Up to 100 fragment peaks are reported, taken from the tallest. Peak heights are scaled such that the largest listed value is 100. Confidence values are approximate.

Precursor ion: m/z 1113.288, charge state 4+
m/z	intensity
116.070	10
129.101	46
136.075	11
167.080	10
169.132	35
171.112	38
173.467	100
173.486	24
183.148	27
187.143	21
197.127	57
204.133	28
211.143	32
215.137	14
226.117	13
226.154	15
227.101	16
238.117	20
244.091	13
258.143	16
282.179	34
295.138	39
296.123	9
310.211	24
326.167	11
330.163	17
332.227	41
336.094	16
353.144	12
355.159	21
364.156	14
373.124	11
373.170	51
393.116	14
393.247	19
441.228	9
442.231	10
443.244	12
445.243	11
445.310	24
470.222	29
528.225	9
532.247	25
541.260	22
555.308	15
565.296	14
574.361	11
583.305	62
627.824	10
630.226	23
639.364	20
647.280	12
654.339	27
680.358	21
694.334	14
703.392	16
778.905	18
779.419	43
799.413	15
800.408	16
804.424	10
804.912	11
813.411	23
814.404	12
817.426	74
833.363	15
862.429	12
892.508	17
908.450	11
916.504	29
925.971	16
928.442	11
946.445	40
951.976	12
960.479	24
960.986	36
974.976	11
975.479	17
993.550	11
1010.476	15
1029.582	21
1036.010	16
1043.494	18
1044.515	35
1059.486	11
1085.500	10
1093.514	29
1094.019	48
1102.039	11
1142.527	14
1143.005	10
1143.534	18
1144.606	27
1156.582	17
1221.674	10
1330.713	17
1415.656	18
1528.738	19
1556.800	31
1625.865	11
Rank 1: IGSDPLAYEPKEDLPVITIDPAS[+79.9663]PQS[+79.9663]PESVDLVNEELKGK
Certainty: 0.95
Modifications: phosphorylation on S23 and phosphorylation on S26
Formula: C190H307N45O73P2
Backbone bonds with an ion: 22 of 39
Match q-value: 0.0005
Protein match: Sodium/hydrogen exchanger 1 (SLC9A1, P19634)
Residues: 701-740
Measured neutral mass: 4449.123 Da
Marked peaks: 129.101 is y1-H2O, 136.075 is immonium Y, 169.132 is int(PV-CO), 171.112 is b2, 183.148 is int(PL-CO), 187.143 is int(IT-CO), 197.127 is int(PV), 204.133 is y2, 211.143 is int(PL), 215.137 is int(IT), 226.117 is int(PQ), 226.154 is int(PK), 227.101 is int(EP), 244.091 is int(NE), 258.143 is b3, 282.179 is int(PLA), 310.211 is int(LPV), 326.167 is int(DPL), 330.163 is int(TID), 332.227 is y3, 336.094 is int(PAS[+79.9663]), 355.159 is b4-H2O, 373.170 is b4, 393.116 is int(S[+79.9663]PQ), 443.244 is int(ITID), 445.243 is int(PLAY), 445.310 is y4, 470.222 is b5, 528.225 is int(PESVD), 555.308 is a6, 565.296 is b6-H2O, 574.361 is y5, 583.305 is b6, 639.364 is int(PVITID), 654.339 is b7, 680.358 is int(PKEDLP), 703.392 is y6, 778.905 is y14^2+, 799.413 is y7-H2O, 800.408 is y7-NH3, 813.411 is b15^2+, 817.426 is y7, 916.504 is y8, 925.971 is y17-H3PO4^2+, 928.442 is b9-H2O, 946.445 is b9, 960.986 is b18-H2O^2+, 1029.582 is y9, 1043.494 is b10, 1093.514 is y20-H3PO4^2+, 1094.019 is y20-H3PO4^2+ 13C, 1144.606 is y10, 1330.713 is y12, 1415.656 is b13, 1528.738 is b14, 1556.800 is y14

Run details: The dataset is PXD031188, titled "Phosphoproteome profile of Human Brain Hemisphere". Material from Homo sapiens was analysed. Tissue lysis with protease/phosphatase inhibitors, DTT/iodoacetamide, trypsin digestion, desalting, TiO2 phosphopeptide enrichment; label-free LC-MS/MS on Orbitrap Fusion, MaxQuant analysis. Sample details: material: brain, frontal cortex; hemisphere: right; extract: TiO2 phosphopeptide enrichment. Digestion protease: trypsin. Spectra were acquired by HCD fragmentation; the instrument was Orbitrap Fusion.